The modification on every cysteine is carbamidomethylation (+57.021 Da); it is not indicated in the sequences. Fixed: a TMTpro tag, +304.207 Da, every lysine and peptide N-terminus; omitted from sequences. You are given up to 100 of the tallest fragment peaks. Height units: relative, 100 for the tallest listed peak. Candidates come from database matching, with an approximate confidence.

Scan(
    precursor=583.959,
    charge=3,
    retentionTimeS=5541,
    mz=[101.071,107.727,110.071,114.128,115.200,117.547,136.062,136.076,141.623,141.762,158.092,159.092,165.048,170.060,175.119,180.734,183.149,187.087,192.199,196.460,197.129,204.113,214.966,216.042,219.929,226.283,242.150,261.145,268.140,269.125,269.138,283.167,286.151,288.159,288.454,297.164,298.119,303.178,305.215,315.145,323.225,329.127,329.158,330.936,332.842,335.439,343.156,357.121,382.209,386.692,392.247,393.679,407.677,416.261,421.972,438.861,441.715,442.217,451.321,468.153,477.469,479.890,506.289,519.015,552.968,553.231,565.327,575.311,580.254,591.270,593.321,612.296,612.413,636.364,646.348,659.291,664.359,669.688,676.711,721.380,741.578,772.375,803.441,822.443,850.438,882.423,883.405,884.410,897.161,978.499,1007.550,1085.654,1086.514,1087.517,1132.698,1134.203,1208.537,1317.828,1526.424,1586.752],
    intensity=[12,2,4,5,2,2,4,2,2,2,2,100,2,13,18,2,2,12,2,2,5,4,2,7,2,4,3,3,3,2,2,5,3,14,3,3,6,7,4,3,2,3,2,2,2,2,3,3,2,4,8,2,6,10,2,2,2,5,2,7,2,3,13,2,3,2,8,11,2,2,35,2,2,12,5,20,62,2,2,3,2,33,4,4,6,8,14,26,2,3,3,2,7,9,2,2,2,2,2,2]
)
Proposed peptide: SNSAWQIY(+79.97)LQR (0.99)
PTMs: phosphorylation on Y8; Chemical formula: C69[13C]7H118N19[15N]2O24P; Calculated monoisotopic mass: 1748.8572 Da; Share of listed intensity explained: 63%; Bond coverage: 10 of 10; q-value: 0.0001; Protein match: Misshapen-like kinase 1 (MINK1, Q8N4C8); Location: 699-709; Species: Homo sapiens; Order taken from the database: none
Assignments:
m/z 101.071: imm(Q)
m/z 136.076: imm(Y)
m/z 158.092: y1-NH3
m/z 159.092: imm(W)
m/z 175.119: y1
m/z 216.042: imm(Y(ph))
m/z 242.150: internal-QI
m/z 286.151: y2-NH3
m/z 303.178: y2
m/z 305.215: intact tag
m/z 315.145: internal-WQ
m/z 329.127: internal-IY(+79.97)-CO
m/z 357.121: internal-IY(+79.97)
m/z 386.692: y5++
m/z 392.247: b1
m/z 416.261: y3
m/z 506.289: b2
m/z 565.327: a3
m/z 575.311: b3-H2O
m/z 593.321: b3
m/z 636.364: a4
m/z 646.348: b4-H2O
m/z 659.291: y4
m/z 664.359: b4
m/z 772.375: y5
m/z 822.443: a5
m/z 850.438: b5
m/z 883.405: y6-NH3
m/z 978.499: b6
m/z 1086.514: y7
m/z 1087.517: y7 13C

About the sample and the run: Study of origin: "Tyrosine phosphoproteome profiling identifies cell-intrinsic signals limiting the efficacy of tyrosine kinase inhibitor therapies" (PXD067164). Species sampled: Homo sapiens. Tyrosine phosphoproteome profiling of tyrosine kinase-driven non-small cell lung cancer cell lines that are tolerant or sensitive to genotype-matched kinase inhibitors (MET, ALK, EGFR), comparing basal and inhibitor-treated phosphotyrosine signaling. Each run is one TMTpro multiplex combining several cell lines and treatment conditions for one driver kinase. Experimental condition: material: cultured cancer cells; medium: RPMI-1640 with 10% FBS; extract: phosphotyrosine peptide immunoprecipitation then Fe-NTA enrichment. The digest was prepared with trypsin. The fragmentation method was HCD, and the measurements were made on Orbitrap Exploris 480.